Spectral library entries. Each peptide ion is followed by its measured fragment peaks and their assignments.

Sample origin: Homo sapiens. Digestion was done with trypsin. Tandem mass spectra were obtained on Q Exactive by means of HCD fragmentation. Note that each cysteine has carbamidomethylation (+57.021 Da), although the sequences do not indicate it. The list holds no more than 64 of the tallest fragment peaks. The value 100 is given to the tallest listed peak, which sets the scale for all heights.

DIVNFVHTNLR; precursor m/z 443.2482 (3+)
mz 100.469 abund 1.5
mz 110.072 abund 7.2 H immonium
mz 120.082 abund 5.8 F immonium
mz 133.062 abund 1.2
mz 141.103 abund 7.3
mz 156.103 abund 6.6
mz 169.100 abund 2.0
mz 175.121 abund 4.8 y1
mz 180.965 abund 1.1
mz 183.115 abund 4.2
mz 185.166 abund 1.4
mz 186.126 abund 1.5 internal-VN-CO
mz 197.095 abund 3.3
mz 197.258 abund 1.3
mz 201.082 abund 1.9
mz 201.094 abund 1.5
mz 201.126 abund 100.0 a2
mz 208.246 abund 1.1
mz 214.121 abund 22.4 internal-VN
mz 216.100 abund 1.2 internal-TN
mz 219.153 abund 2.4 internal-FV-CO
mz 229.121 abund 13.7 b2
mz 234.127 abund 8.1 internal-NF-CO
mz 247.148 abund 1.2 internal-FV
mz 249.023 abund 1.3
mz 262.123 abund 5.7 internal-NF
mz 300.968 abund 1.5
mz 311.678 abund 6.2 y5-H2O++
mz 316.170 abund 1.6
mz 320.684 abund 13.1 y5++
mz 361.192 abund 13.9 internal-VNF
mz 370.219 abund 4.8 y6++
mz 370.716 abund 1.5
mz 375.215 abund 1.7
mz 402.247 abund 2.7 y3
mz 403.257 abund 1.4
mz 415.243 abund 2.1
mz 448.745 abund 3.6
mz 483.251 abund 2.0
mz 491.774 abund 1.6 y8-H2O++
mz 492.263 abund 4.4 y8-NH3++
mz 500.777 abund 14.1 y8++
mz 503.300 abund 13.7 y4
mz 506.263 abund 3.9
mz 541.302 abund 1.9 y9-H2O++
mz 541.803 abund 3.5 y9-NH3++
mz 550.309 abund 12.9 y9++
mz 550.801 abund 6.2
mz 622.345 abund 2.5 y5-H2O
mz 640.358 abund 37.0 y5
mz 640.597 abund 2.3
mz 642.392 abund 1.3
mz 722.386 abund 1.4
mz 739.431 abund 16.0 y6
mz 741.459 abund 1.8
mz 749.421 abund 1.4
mz 886.506 abund 9.4 y7
mz 1000.526 abund 2.4
mz 1011.514 abund 4.4
mz 1174.839 abund 1.3
ID confidence: near certain, 99%

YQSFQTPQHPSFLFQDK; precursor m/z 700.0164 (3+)
mz 147.115 abund 54.9 y1
mz 175.122 abund 20.2
mz 181.099 abund 89.0
mz 185.094 abund 13.7
mz 187.147 abund 20.7
mz 201.127 abund 16.2
mz 207.116 abund 18.4
mz 235.116 abund 17.5
mz 242.152 abund 53.6
mz 244.170 abund 62.0
mz 246.186 abund 14.7
mz 252.110 abund 40.6
mz 260.202 abund 20.2
mz 262.145 abund 24.5 y2
mz 267.120 abund 17.7
mz 272.174 abund 31.1
mz 275.106 abund 29.9 b2-NH3
mz 276.140 abund 16.3
mz 284.169 abund 14.9
mz 292.132 abund 54.5 b2
mz 330.167 abund 15.0
mz 363.177 abund 28.6
mz 390.201 abund 14.2 y3
mz 537.272 abund 20.2 y4
mz 672.349 abund 43.6 y11++
mz 678.336 abund 14.1
mz 682.350 abund 17.4
mz 690.849 abund 19.0
mz 691.364 abund 17.3
mz 722.877 abund 20.6 y12++
mz 766.393 abund 16.2
mz 778.398 abund 29.5 y13-NH3++
mz 795.424 abund 13.5
mz 820.438 abund 16.1
mz 824.422 abund 13.6
mz 827.432 abund 17.9
mz 860.449 abund 14.7 y14++
mz 861.438 abund 13.8
mz 884.494 abund 43.0
mz 885.485 abund 16.4
mz 895.459 abund 21.1
mz 901.510 abund 23.8
mz 902.507 abund 24.6
mz 903.965 abund 46.3 y15++
mz 904.452 abund 47.3
mz 939.453 abund 15.2
mz 946.513 abund 18.7
mz 952.483 abund 16.4
mz 958.528 abund 19.8
mz 959.501 abund 19.4
mz 981.512 abund 100.0 y8
mz 1015.566 abund 15.3
mz 1045.560 abund 43.4
mz 1046.578 abund 18.3
mz 1053.507 abund 25.3
mz 1118.569 abund 22.6 y9
mz 1146.643 abund 30.3
mz 1147.616 abund 15.8
mz 1158.651 abund 70.3
mz 1159.610 abund 30.9
mz 1260.674 abund 26.8
mz 1267.636 abund 14.2
mz 1343.680 abund 59.9 y11
mz 1344.719 abund 29.4
ID confidence: near certain, 99%

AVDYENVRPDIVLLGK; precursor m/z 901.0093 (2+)
mz 129.104 abund 54.6 y1-H2O
mz 130.087 abund 21.8 y1-NH3
mz 136.077 abund 20.8 Y immonium
mz 143.120 abund 21.0 a2
mz 147.116 abund 39.0 y1
mz 171.114 abund 18.6 b2
mz 175.119 abund 12.1
mz 186.125 abund 20.8 y2-H2O
mz 204.136 abund 100.0 y2
mz 228.138 abund 20.6
mz 244.093 abund 21.0
mz 244.170 abund 12.1
mz 286.141 abund 19.5 b3
mz 317.222 abund 63.7 y3
mz 400.260 abund 43.3
mz 430.308 abund 28.2 y4
mz 573.269 abund 12.5
mz 601.276 abund 14.3
mz 618.286 abund 12.0
mz 628.334 abund 16.3
mz 636.830 abund 24.4 b11++
mz 637.321 abund 17.3
mz 655.363 abund 18.9
mz 684.374 abund 17.2
mz 686.338 abund 18.8
mz 743.367 abund 14.9
mz 757.394 abund 30.8
mz 758.436 abund 33.1 y13++
mz 759.404 abund 12.6
mz 771.383 abund 13.3
mz 804.371 abund 13.4
mz 835.420 abund 14.0
mz 837.404 abund 15.4
mz 870.480 abund 44.0
mz 883.442 abund 14.2
mz 891.944 abund 14.8
mz 892.474 abund 23.1
mz 893.445 abund 13.5
mz 947.468 abund 19.7 b8
mz 979.492 abund 18.5
mz 979.985 abund 28.9
mz 981.502 abund 12.6
mz 999.529 abund 63.5
mz 1057.562 abund 13.2
mz 1159.553 abund 40.4 b10
mz 1160.536 abund 25.4
mz 1185.603 abund 82.9
mz 1186.542 abund 23.4
mz 1272.638 abund 37.1 b11
mz 1273.625 abund 22.3
mz 1298.664 abund 18.1
mz 1309.682 abund 12.3
mz 1310.697 abund 17.0
mz 1355.721 abund 32.0
mz 1371.723 abund 63.6 b12
mz 1372.694 abund 43.5
mz 1456.778 abund 18.9
mz 1484.752 abund 73.7
mz 1486.731 abund 19.5
mz 1541.738 abund 12.5
mz 1569.844 abund 16.0
mz 1570.824 abund 13.3
mz 1597.832 abund 39.7
mz 1654.839 abund 16.9
ID confidence: near certain, 99%